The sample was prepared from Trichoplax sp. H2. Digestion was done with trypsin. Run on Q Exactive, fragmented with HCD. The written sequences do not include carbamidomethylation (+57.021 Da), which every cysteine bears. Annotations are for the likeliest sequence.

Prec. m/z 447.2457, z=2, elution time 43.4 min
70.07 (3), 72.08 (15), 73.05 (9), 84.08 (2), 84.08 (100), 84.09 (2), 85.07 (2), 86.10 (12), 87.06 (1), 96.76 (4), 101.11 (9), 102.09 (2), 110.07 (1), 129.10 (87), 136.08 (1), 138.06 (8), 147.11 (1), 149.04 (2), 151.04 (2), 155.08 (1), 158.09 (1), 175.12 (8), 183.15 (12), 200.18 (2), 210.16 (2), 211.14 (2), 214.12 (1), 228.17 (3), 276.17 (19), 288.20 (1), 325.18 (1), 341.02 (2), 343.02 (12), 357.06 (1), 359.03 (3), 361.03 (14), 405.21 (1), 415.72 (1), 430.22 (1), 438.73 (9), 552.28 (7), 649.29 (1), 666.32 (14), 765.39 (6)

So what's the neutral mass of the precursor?
892.477 Da, from (m/z − 1.00728) × 2.

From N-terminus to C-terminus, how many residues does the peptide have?
The peptide has 7 residues.

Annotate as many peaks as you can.
175.12 (y1+ +R) | 276.17 (y2+ +T) | 405.21 (y3+ +E) | 552.28 (y4+ +F) | 666.32 (y5+ +N) | 765.39 (y6+ +V) | 228.17 (b2+ +KV) | 158.09 (y1-NH3+) | 649.29 (y5-NH3+) | 210.16 (b2-H2O+) | 211.14 (b2-NH3+) | 325.18 (b3-NH3+) | 101.11 (a1+) | 200.18 (a2+) | 438.73 (p-NH3++) | 72.08 (imm(V)) | 84.08 (imm(K-NH3)) | 87.06 (imm(N))

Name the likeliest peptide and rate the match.
1. KVNFETR, probability 99%

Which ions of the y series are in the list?
y1, y2, y3, y4, y5 and y6.

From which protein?
Glutathione S-transferase omega (TRIADDRAFT_62357, B3SDJ8, Trichoplax adhaerens), residues 217 to 223.

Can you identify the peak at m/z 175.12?
m/z 175.12, ion y1+, the last residue (R), charge 1+.